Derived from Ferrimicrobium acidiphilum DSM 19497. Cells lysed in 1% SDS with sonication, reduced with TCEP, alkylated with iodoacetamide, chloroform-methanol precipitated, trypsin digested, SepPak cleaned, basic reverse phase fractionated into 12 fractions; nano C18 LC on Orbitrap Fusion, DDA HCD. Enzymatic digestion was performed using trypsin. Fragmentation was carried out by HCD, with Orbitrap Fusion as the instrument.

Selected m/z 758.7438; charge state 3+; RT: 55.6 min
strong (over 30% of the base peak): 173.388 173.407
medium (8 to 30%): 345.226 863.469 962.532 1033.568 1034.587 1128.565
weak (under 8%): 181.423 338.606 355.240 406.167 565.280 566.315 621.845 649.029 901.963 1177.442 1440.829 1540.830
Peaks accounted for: y3 at 345.23; y7 at 863.47; y8 at 962.53; y9 at 1033.57; y18++ at 901.96; b13 at 1128.57; b17-H2O at 1540.83
Hits:
  LAVTSPGGMTAAAIAVFEELGLR (confidence 0.90)
PTMs: none; Calculated monoisotopic mass: 2273.2090 Da; Mass error: +0.3 ppm; Explained intensity: 36%; Cleavages seen: 6 of 22; Species: Ferrimicrobium acidiphilum; Neutral mass: 2273.210 Da; Residues the ladder does not order: L1-S5, P6-A13, F17-L20, G21-R23